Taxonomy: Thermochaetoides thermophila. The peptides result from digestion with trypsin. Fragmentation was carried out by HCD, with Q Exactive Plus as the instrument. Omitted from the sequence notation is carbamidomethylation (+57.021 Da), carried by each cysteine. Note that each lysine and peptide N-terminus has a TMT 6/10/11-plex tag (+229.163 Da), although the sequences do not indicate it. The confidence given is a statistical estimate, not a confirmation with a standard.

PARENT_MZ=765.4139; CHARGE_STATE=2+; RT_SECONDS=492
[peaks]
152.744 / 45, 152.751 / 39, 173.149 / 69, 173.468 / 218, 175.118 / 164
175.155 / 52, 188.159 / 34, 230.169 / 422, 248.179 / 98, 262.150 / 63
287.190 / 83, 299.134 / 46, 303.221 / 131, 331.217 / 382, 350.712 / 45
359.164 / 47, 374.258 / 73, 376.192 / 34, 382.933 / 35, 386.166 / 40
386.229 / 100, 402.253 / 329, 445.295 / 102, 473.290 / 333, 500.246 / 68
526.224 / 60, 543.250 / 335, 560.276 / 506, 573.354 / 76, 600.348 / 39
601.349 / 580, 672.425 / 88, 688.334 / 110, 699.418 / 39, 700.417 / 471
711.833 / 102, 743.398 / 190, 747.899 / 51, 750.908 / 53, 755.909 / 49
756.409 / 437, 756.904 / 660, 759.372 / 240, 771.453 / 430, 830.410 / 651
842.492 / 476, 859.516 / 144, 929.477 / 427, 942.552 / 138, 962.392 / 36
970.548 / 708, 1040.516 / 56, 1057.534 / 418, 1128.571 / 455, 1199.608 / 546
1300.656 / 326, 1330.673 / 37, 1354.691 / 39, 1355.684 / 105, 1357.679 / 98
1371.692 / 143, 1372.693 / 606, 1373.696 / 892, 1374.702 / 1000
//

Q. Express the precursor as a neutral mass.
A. The m/z less the proton mass (1.00728), all multiplied by 2, is 1528.813 Da.

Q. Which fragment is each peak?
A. b(8) = 970.548 | prec-17(2+) = 756.904 | y(8) = 830.410 | b(4) = 601.349 | y(12) = 1199.608 | y(5) = 560.276 | b(7) = 842.492 | b(5) = 700.417 | y(11) = 1128.571 | prec-18(2+) = 756.409 | b(6) = 771.453 | y(9) = 929.477 | tag ion = 230.169 | y(10) = 1057.534 | b(1) = 331.217 | y(5)-17 = 543.250 | b(3) = 473.290 | b(2) = 402.253 | y(7) = 759.372 | y(1) = 175.118 | a(8) = 942.552 | a(1) = 303.221 | y(6) = 688.334 | a(3) = 445.295 | a(5) = 672.425 | a(4) = 573.354 | a(2) = 374.258 | y(2) = 262.150 | y(10)-17 = 1040.516 | y(3)-17 = 359.164 | int. PSN = 299.134 | int. PSNS = 386.166 | y(3) = 376.192

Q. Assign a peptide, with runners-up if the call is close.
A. TAAQVAAQPSNSR (confidence 0.99)

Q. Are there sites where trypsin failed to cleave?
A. No missed cleavages.

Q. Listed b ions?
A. b1, b2, b3, b4, b5, b6, b7 and b8.